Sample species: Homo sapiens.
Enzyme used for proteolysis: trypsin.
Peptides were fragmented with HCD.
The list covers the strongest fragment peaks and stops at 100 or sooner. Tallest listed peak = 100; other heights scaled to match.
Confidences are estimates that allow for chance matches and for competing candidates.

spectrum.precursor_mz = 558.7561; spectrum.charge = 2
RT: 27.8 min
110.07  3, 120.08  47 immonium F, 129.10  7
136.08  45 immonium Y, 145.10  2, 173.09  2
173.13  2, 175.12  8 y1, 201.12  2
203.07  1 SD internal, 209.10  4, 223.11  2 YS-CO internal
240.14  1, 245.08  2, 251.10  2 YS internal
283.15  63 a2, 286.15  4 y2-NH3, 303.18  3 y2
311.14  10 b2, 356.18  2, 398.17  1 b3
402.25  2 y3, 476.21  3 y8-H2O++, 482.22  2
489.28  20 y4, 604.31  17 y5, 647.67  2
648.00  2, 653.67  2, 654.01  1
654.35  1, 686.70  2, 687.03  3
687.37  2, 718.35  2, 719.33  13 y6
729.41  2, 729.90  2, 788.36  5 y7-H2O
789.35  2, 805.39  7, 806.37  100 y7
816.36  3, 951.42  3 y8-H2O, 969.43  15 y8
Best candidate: FYSDN[+0.9840]SVQR
Confidence: confident
Mods: deamidation on N5; Precursor mass error: +8.3 ppm; Intensity explained: 85%; Backbone bonds with an ion: 8 of 8; Taxon: Homo sapiens; Residues the ladder does not order: none